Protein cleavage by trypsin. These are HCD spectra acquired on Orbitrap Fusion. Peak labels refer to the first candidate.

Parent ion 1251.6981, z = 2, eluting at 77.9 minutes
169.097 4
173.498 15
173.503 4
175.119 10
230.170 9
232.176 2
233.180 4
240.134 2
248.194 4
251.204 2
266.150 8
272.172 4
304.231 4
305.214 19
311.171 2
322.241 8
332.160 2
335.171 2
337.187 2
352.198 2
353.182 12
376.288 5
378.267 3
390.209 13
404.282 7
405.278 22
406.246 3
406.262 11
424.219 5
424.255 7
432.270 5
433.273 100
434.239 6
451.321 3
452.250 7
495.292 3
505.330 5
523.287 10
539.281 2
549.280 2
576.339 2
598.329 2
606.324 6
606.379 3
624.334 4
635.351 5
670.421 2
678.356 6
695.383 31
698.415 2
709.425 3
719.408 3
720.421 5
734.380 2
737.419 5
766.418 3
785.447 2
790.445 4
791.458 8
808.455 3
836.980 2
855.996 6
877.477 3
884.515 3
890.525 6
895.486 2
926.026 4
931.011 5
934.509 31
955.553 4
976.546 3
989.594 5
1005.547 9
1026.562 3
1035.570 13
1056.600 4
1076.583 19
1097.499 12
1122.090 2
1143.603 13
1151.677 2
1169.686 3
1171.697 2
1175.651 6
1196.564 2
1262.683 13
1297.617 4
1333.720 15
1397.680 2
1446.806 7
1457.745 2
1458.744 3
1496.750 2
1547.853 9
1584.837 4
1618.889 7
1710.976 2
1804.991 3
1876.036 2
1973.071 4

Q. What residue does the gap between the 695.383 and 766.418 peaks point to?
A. Between the peaks lies a gap of 71.035, matching alanine (A), for which the residue mass is 71.037.

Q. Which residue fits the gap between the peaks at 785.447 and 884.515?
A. The difference is 99.068, which corresponds to valine (V), residue mass 99.068.

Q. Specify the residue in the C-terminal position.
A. Arginine, i.e. R.

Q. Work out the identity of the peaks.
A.
175.119 → y1 +R
272.172 → y2 +P
598.329 → y6
695.383 → y7 +P
766.418 → y8 +A
934.509 → y10 +PA
1005.547 → y11 +A
1076.583 → y12 +A
1175.651 → y13 +V
1262.683 → y14 +S
1333.720 → y15 +A
1446.806 → y16 +L
1547.853 → y17 +T
1618.889 → y18 +A
1804.991 → y20 +SV
1876.036 → y21 +A
1973.071 → y22 +P
1035.570 → y23++ +P
433.273 → b1 +(+304.21)-Q
698.415 → b4 +PPA
785.447 → b5 +S
884.515 → b6 +V
955.553 → b7 +A
1056.600 → b8 +T
1169.686 → b9 +L
678.356 → y7-NH3
1026.562 → y23-H2O++
1151.677 → b9-H2O
405.278 → a1
670.421 → a4
169.097 → PA internal
240.134 → AAP internal
266.150 → PPA internal
311.171 → AAPA internal
337.187 → PAAP internal
353.182 → PPAS internal
424.219 → PPASA internal
434.239 → PAAPP internal
452.250 → PPASV internal
523.287 → PPASVA internal
305.214 → tag ion

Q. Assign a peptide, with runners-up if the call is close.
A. (+304.21)-QPPASVATLASVAAPAAPPASAPR [almost certain, 99%]